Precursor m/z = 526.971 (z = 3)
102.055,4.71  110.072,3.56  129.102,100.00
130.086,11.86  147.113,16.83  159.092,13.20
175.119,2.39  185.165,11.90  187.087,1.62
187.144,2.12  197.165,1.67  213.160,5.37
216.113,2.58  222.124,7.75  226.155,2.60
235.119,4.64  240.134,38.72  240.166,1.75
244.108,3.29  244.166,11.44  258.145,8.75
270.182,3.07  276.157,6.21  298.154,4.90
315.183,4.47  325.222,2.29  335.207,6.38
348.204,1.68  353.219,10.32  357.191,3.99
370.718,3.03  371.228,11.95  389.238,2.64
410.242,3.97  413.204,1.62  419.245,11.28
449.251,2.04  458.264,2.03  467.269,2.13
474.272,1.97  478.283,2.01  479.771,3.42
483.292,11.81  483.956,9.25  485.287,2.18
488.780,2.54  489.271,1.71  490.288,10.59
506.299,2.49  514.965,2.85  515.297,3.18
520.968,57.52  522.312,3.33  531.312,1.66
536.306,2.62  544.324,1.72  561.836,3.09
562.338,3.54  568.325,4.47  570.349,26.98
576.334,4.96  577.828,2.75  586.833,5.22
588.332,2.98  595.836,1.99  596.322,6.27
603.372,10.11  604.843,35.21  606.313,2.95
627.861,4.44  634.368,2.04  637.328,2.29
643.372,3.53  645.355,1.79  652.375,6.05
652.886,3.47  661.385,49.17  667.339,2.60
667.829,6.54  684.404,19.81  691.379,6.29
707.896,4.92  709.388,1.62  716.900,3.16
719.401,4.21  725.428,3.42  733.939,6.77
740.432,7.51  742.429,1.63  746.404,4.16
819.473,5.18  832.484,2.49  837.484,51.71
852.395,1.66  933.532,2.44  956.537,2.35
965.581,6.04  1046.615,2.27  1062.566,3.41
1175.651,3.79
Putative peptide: EKLGWKPHITLEK
How sure: secure
Modifications: none; Calculated mass: 1577.8930 Da; Share of listed intensity explained: 73%; Cleavages seen: 12 of 12; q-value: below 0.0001; Protein: UDP-glucuronate decarboxylase (Amuc_1726, B2UMI8); Position in protein: 285-297; Observed mass: 1577.891 Da
Explained peaks:
m/z 147.113: y1
m/z 276.157: y2
m/z 389.238: y3
m/z 490.288: y4
m/z 603.372: y5
m/z 740.432: y6
m/z 370.718: y6(2+)
m/z 837.484: y7
m/z 419.245: y7(2+)
m/z 965.581: y8
m/z 483.292: y8(2+)
m/z 576.334: y9(2+)
m/z 604.843: y10(2+)
m/z 661.385: y11(2+)
m/z 725.428: y12(2+)
m/z 483.956: y12(3+)
m/z 258.145: b2
m/z 371.228: b3
m/z 742.429: b6
m/z 595.836: b10(2+)
m/z 652.375: b11(2+)
m/z 716.900: b12(2+)
m/z 129.102: y1-H2O
m/z 130.086: y1-NH3
m/z 819.473: y7-H2O
m/z 240.134: b2-H2O
m/z 353.219: b3-H2O
m/z 410.242: b4-H2O
m/z 596.322: b5-H2O
m/z 479.771: b8-H2O(2+)
m/z 536.306: b9-H2O(2+)
m/z 586.833: b10-H2O(2+)
m/z 643.372: b11-H2O(2+)
m/z 707.896: b12-H2O(2+)
m/z 102.055: a1
m/z 520.968: prec-H2O(3+)
m/z 216.113: GW-CO internal
m/z 226.155: KP internal
m/z 235.119: PH internal
m/z 244.108: GW internal
m/z 315.183: WK internal
m/z 348.204: PHI internal
m/z 357.191: LGW internal
m/z 449.251: PHIT internal
m/z 485.287: KLGW internal
m/z 562.338: PHITL internal
m/z 691.379: PHITLE internal
m/z 110.072: immonium H
m/z 159.092: immonium W

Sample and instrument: The sample under study is from Akkermansia muciniphila ATCC BAA-835. Digestion: trypsin. Spectra were recorded on Orbitrap Exploris 480 using HCD fragmentation.